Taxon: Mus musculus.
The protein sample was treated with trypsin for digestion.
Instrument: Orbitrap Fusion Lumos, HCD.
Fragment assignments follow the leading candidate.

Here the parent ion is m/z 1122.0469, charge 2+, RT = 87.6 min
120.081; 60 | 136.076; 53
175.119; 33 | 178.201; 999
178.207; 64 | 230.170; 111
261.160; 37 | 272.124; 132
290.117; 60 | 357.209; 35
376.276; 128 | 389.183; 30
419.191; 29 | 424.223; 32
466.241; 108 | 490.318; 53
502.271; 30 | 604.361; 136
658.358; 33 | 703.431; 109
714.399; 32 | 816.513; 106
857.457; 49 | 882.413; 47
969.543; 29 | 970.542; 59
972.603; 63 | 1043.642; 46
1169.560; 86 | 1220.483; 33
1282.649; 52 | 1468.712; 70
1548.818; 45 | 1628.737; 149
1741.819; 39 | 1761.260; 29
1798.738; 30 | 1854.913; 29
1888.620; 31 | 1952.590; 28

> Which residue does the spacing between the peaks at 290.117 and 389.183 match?
The residue mass of valine (V) is 99.068, which matches the gap of 99.066.

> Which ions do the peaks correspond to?
y1 +R at 175.12, y3 +YQ at 466.24, y7 at 882.41, y10 +TSV at 1169.56, y11 +I at 1282.65, y13 +GE at 1468.71, y14 +C[Carbamidomethyl] at 1628.74, y15 +L at 1741.82, y16 +L at 1854.91, b3 +TGM at 290.12, b4 +V at 389.18, b5 +L at 502.27, imm Y at 136.08

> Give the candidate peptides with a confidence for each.
TGMVLLC[Carbamidomethyl]GEITSVAMVDYQR
Certainty: 99%

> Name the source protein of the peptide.
S-adenosylmethionine synthase isoform type-1 (Mat1a, Q91X83), residues 63 to 82.

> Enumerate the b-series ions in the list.
b3, b4 and b5.